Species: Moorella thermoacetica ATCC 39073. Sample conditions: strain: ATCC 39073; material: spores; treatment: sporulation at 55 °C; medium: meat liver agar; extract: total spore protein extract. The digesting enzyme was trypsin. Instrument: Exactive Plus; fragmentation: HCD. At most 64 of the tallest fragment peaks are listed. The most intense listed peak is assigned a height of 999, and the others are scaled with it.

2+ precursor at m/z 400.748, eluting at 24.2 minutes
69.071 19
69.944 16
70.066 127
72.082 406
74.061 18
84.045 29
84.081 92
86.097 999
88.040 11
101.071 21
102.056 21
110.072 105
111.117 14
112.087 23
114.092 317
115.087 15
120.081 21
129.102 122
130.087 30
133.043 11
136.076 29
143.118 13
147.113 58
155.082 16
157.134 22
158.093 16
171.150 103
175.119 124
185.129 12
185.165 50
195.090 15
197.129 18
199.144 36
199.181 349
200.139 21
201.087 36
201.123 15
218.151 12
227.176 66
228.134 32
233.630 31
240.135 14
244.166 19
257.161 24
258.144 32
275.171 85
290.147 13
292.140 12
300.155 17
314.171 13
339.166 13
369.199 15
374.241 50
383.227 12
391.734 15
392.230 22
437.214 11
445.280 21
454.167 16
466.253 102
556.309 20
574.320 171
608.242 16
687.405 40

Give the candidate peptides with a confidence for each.
- LIEAVGAK (secure)

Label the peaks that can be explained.
86.097 immonium L/I
72.082 immonium V
199.181 a(2)
574.320 y(6)
129.102 y(1)-H2O
84.081 immonium K-NH3
275.171 y(3)
227.176 b(2)
147.113 y(1)
374.241 y(4)
687.405 y(7)
201.087 int(EA)
258.144 y(3)-NH3
228.134 int(AVG)
130.087 y(1)-NH3
84.045 immonium E-H2O
257.161 y(3)-H2O
392.230 precursor-NH3^2
445.280 y(5)
200.139 y(2)-H2O
102.056 immonium E
556.309 y(6)-H2O
300.155 int(EAV)
201.123 y(2)-NH3
314.171 int(IEA)
218.151 y(2)